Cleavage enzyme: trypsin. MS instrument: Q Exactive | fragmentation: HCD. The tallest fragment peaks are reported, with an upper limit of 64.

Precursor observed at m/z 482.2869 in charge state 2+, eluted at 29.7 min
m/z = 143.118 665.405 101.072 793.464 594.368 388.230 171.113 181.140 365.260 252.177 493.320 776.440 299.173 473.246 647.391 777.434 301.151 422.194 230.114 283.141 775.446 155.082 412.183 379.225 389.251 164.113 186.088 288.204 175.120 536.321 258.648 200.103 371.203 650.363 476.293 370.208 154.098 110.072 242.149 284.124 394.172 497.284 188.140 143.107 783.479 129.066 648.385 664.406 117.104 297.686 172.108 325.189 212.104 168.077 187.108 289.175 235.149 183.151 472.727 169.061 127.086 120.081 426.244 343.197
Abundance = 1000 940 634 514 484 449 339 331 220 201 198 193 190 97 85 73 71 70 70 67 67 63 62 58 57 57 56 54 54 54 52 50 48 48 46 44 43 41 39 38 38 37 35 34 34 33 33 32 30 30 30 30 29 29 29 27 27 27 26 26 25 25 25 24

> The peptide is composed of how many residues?
The peptide is 9 residues long.

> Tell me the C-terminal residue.
Arginine [R].

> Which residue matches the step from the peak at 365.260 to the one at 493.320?
Subtraction gives 128.060, which matches the residue mass of glutamine (Q) (128.059).

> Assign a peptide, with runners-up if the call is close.
  GLQATQLAR[Label:13C(6)] 99%

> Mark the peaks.
  101.07 immonium Q
  143.12 a2
  164.11 y1-NH3
  171.11 b2
  172.11 int(QA-CO)
  181.14 y1
  200.10 int(QA)
  212.10 int(TQ-H2O)
  230.11 int(TQ)
  235.15 y2-NH3
  242.15 int(LQ)
  252.18 y2
  283.14 int(QAT-H2O)
  289.18 y5-NH3^2
  297.69 y5^2
  299.17 b3
  301.15 int(QAT)
  325.19 int(TQL-H2O)
  343.20 int(TQL)
  365.26 y3
  370.21 b4
  388.23 y7-H2O^2
  476.29 y4-NH3
  493.32 y4
  594.37 y5
  647.39 y6-H2O
  648.39 y6-NH3
  665.41 y6
  775.45 y7-H2O
  776.44 y7-NH3
  793.46 y7

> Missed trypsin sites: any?
No, none.